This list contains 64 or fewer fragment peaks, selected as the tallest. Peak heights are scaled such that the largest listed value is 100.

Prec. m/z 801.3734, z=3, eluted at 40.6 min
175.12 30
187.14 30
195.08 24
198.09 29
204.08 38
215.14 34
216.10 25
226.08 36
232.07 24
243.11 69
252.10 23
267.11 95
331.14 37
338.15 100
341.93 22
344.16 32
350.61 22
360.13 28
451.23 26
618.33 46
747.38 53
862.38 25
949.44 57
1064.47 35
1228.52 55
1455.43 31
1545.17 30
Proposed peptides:
- LTNQFLQC[Carbamidomethyl]AVYDSDESNK[Carbamidomethyl]GR (0.35)
Observed mass: 2401.098 Da
Peak assignments:
y1	175.12
a2	187.14
b2	215.14
int C[Carbamidomethyl]AV	331.14
int TNQ	344.16
y5	618.33
y6	747.38
y8	949.44
y9	1064.47

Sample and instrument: Proteins were digested with trypsin. Spectra were acquired by HCD fragmentation.